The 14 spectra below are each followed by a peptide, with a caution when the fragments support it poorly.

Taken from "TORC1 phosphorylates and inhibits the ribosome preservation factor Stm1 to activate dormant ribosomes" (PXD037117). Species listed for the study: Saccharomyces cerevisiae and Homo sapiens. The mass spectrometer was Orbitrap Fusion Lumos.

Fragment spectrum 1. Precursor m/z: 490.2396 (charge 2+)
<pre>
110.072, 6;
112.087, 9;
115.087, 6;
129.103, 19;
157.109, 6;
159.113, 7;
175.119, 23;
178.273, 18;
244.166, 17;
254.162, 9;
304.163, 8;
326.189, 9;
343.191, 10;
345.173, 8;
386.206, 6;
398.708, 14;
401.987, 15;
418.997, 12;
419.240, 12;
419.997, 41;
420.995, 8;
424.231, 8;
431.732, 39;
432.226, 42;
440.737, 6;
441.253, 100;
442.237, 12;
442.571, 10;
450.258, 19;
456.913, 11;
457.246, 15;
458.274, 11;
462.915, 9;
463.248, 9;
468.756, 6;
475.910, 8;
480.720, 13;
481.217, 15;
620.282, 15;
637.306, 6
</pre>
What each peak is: none
Best hit: no peptide assigned
Observed mass: 978.465 Da

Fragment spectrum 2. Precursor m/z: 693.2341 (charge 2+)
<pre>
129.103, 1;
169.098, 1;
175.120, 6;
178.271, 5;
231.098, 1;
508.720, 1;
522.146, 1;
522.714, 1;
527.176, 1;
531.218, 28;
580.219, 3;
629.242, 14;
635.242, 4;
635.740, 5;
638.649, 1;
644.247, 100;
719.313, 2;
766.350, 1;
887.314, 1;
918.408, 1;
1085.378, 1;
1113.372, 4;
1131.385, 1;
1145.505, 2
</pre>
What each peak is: none
Best hit: none found
Observed mass: 1384.454 Da

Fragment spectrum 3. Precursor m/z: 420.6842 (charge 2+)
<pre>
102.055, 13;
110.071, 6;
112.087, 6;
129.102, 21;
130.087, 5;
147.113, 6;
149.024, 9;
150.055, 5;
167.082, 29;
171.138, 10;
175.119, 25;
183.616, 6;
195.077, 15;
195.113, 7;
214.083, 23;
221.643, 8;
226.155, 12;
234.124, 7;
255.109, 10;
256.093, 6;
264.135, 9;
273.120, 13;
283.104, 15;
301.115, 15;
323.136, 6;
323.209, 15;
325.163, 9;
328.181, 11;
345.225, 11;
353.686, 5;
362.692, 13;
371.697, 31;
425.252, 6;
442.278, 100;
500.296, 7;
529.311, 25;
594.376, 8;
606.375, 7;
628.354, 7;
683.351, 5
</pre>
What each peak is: 175.12: y1, 345.23: y3, 442.28: y4, 221.64: y4++, 529.31: y5, 425.25: y4-NH3, 328.18: y7-H3PO4++, 214.08: b3-H3PO4, 301.12: b4-H3PO4, 371.70: precursor-H3PO4++, 112.09: R-NH3 immonium
Best hit: SGS[+79.9663]SPGLR
Estimated probability: 65%
Next best: S[+79.9663]GSSPGLR - 30%
The fragments leave the site open.
Observed mass: 839.354 Da

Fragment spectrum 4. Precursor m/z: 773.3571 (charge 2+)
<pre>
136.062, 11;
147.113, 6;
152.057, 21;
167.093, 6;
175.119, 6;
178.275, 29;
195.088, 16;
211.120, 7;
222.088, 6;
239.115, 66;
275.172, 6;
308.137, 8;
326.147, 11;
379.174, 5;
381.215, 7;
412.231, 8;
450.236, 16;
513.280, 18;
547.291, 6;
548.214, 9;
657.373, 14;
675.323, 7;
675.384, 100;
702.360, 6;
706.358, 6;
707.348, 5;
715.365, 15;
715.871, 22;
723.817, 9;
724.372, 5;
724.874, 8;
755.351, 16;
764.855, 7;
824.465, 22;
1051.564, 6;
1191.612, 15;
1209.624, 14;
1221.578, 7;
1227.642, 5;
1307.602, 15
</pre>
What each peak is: 147.11: y1, 275.17: y2, 412.23: y3, 513.28: y4, 824.47: y7, 1307.60: y12, 239.12: b2, 326.15: b3, 1051.56: y10-H3PO4, 1209.62: y12-H3PO4, 308.14: b3-H2O, 379.17: b4-H2O, 211.12: a2, 724.37: precursor-H3PO4++, 724.87: precursor-H3PO4++ isotope
Best hit: THSAGTS[+79.9663]PTITHQK
Estimated probability: 80%
Next best: THSAGT[+79.9663]SPTITHQK - 15%
The fragments leave the site open.
Observed mass: 1544.700 Da

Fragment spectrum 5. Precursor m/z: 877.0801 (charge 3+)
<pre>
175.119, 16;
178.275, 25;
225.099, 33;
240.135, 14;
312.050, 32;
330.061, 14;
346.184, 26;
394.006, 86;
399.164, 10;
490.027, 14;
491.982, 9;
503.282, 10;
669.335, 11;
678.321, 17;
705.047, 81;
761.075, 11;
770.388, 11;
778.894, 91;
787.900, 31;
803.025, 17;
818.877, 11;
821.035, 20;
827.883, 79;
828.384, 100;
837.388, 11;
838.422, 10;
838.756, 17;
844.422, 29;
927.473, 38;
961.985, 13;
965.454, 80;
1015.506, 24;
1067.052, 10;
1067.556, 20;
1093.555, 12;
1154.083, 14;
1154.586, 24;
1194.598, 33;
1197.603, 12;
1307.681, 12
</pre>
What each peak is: none
Best hit: no peptide assigned
Observed mass: 2628.218 Da

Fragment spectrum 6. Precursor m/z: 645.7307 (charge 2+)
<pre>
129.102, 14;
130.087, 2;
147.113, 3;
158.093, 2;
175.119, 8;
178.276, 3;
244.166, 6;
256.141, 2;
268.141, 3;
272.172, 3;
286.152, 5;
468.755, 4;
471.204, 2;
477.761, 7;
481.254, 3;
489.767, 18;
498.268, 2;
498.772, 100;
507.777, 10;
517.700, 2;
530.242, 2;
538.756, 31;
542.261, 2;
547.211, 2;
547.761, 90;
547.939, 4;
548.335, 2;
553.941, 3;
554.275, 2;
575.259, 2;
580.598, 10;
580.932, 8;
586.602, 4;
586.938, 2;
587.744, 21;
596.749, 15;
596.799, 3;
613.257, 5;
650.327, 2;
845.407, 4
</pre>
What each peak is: none
Best hit: none found
Observed mass: 1289.447 Da

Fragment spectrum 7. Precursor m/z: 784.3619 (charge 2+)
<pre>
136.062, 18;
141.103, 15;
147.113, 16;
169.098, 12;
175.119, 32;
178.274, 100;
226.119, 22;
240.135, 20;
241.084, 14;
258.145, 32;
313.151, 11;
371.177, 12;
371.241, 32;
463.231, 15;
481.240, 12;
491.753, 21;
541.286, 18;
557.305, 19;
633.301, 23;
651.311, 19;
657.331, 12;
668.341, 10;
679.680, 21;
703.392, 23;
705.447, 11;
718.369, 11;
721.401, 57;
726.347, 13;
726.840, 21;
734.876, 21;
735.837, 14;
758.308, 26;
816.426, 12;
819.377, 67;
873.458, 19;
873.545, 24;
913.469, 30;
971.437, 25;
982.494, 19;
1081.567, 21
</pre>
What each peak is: 147.11: y1, 557.31: y6, 816.43: y9, 913.47: y10, 258.15: b3, 982.49: y11-H3PO4, 491.75: y11-H3PO4++, 1081.57: y12-H3PO4, 541.29: y12-H3PO4++, 657.33: y14-H3PO4++, 240.14: b3-H2O, 371.18: b4-H2O, 226.12: internal GPA
Best hit: GVTMVS[+79.9663]PSTAGGPAQK
Estimated probability: 99%
Error: -1.3 ppm
Bond coverage: 5 of 15
Observed mass: 1566.709 Da

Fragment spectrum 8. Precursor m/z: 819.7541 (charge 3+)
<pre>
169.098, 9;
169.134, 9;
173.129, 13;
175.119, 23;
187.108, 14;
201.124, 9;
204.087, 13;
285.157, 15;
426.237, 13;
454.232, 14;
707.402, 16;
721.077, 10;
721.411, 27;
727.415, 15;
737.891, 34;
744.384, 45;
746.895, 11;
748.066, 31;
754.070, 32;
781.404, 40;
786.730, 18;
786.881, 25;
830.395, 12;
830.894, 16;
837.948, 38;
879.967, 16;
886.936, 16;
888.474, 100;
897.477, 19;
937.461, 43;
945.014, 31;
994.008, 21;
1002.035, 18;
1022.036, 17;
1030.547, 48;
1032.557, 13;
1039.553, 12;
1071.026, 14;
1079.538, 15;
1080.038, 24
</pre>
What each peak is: none
Best hit: unidentified
Observed mass: 2456.240 Da

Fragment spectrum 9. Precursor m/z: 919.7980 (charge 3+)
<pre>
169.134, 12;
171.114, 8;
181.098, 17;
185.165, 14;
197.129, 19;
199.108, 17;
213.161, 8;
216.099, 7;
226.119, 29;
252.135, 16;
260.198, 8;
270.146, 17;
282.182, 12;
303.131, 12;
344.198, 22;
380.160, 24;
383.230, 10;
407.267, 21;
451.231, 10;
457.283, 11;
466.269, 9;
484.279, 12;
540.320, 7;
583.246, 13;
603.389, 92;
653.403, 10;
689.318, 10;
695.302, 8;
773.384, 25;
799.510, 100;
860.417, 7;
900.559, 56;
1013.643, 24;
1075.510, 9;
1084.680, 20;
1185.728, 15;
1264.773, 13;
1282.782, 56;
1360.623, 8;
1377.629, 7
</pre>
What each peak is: 260.20: y2, 407.27: y3, 603.39: y5, 799.51: y7, 900.56: y8, 1013.64: y9, 1084.68: y10, 1185.73: y11, 1282.78: y12, 213.16: b2, 380.16: b3, 1264.77: y12-H2O, 282.18: b3-H3PO4, 466.27: b5-H3PO4, 773.38: b8-H3PO4, 860.42: b9-H3PO4, 1075.51: b11-H3PO4, 1377.63: b14-H3PO4, 185.17: a2, 169.13: internal PV-CO, 171.11: internal TP-CO, 181.10: internal TP-H2O, 197.13: internal PV, 199.11: internal TP, 216.10: internal SQ, 252.14: internal PTA-H2O, 270.15: internal PTA, 303.13: internal SSQ, 344.20: internal PVF, 383.23: internal PTAL, 457.28: internal PVFL, 484.28: internal PTALT, 540.32: internal PVPVF, 653.40: internal PVPVFL
Best hit: VIS[+79.9663]PSSGYSSQSNTPTALTPVPVFLK
Estimated probability: 90%
Error: +1.7 ppm
Bond coverage: 11 of 25
Observed mass: 2756.372 Da

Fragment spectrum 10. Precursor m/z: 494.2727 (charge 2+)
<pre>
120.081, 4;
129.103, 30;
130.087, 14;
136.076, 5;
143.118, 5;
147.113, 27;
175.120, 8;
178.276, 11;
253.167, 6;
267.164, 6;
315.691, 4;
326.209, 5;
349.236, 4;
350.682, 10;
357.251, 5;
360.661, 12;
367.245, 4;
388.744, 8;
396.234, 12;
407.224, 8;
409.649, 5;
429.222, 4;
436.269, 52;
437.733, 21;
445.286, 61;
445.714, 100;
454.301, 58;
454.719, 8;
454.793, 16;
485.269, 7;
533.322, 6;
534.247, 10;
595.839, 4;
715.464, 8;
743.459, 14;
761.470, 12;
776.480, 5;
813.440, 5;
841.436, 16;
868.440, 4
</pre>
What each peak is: 147.11: y1, 357.25: y3, 454.30: y4, 437.73: y7++, 367.25: b3, 534.25: b4, 841.44: b7, 129.10: y1-H2O, 130.09: y1-NH3, 776.48: y7-H3PO4, 388.74: y7-H3PO4++, 429.22: y7-NH3++, 349.24: b3-H2O, 436.27: b4-H3PO4, 533.32: b5-H3PO4, 267.16: b5-H3PO4++, 315.69: b6-H3PO4++, 743.46: b7-H3PO4, 813.44: a7, 445.29: precursor-H3PO4++, 485.27: precursor-H2O++
Best hit: LPRS[+79.9663]PPLK
Estimated probability: 99%
Error: -0.6 ppm
Bond coverage: 5 of 7
Observed mass: 986.531 Da

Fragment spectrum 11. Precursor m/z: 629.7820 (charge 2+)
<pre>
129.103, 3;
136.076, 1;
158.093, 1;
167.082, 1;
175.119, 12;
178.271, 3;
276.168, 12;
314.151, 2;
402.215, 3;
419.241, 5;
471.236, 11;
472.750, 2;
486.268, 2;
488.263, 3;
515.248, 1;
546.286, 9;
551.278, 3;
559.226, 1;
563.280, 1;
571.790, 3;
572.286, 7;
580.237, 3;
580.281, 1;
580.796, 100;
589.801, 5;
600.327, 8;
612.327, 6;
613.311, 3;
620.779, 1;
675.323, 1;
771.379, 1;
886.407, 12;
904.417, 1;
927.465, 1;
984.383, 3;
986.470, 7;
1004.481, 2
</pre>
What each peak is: none
Best hit: no reliable match
Observed mass: 1257.549 Da

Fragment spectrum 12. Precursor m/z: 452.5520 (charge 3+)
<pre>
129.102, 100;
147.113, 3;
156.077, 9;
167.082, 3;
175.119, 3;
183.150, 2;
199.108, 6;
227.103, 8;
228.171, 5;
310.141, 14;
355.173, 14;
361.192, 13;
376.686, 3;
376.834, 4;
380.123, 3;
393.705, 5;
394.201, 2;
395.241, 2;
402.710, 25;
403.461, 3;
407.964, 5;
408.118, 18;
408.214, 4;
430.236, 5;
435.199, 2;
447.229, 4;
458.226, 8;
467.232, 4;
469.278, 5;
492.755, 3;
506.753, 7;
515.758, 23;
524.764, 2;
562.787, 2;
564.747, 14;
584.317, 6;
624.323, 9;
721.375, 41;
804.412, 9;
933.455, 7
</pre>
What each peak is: none
Best hit: unknown
Observed mass: 1354.634 Da

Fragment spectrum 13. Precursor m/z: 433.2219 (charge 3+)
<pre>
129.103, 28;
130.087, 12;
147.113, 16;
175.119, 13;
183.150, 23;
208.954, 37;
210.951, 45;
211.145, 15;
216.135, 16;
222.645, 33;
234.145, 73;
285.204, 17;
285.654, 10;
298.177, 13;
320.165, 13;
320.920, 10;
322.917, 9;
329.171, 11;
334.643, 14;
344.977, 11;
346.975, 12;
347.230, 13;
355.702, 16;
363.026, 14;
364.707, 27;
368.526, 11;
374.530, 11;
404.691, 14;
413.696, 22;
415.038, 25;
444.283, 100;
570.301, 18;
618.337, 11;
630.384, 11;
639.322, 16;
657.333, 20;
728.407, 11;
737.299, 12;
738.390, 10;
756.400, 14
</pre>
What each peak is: 147.11: y1, 234.15: y2, 347.23: y3, 444.28: y4, 222.65: y4++, 630.38: y6, 285.20: b2, 334.64: b5++, 129.10: y1-H2O, 130.09: y1-NH3, 216.14: y2-H2O, 570.30: b5-H3PO4, 285.65: b5-H3PO4++, 657.33: b6-H3PO4, 737.30: b6-H2O, 329.17: b6-H3PO4++, 756.40: b7-H3PO4, 183.15: internal PI-CO, 211.15: internal PI, 298.18: internal PIS
Best hit: RKS[+79.9663]TDSVPISK
Estimated probability: 80%
Next best: RKST[+79.9663]DSVPISK - 20%
The fragments leave the site open.
Observed mass: 1296.644 Da

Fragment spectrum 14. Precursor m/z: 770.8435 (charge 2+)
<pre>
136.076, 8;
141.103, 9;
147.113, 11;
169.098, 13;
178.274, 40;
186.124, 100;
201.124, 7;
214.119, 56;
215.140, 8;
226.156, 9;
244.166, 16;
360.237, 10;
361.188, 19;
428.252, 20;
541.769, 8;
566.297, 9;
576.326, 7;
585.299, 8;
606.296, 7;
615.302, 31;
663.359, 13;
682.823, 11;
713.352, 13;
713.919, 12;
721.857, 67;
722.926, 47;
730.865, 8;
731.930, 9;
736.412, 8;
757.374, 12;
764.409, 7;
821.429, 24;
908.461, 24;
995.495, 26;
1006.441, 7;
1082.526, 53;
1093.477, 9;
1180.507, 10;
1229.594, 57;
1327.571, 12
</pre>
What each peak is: 147.11: y1, 360.24: y3, 1006.44: y9, 1093.48: y10, 1180.51: y11, 1327.57: y12, 214.12: b2, 361.19: b3, 576.33: y5-H3PO4, 663.36: y6-H3PO4, 764.41: y7-H3PO4, 821.43: y8-H3PO4, 908.46: y9-H3PO4, 995.50: y10-H3PO4, 1082.53: y11-H3PO4, 541.77: y11-H3PO4++, 1229.59: y12-H3PO4, 615.30: y12-H3PO4++, 186.12: a2, 721.86: precursor-H3PO4++
Best hit: NVFSSSGTSFS[+79.9663]GRK
Estimated probability: 90%
Next best: NVFSSSGTS[+79.9663]FSGRK - 10%
The fragments leave the site open.
Error: +0.4 ppm
Bond coverage: 6 of 13
Observed mass: 1539.672 Da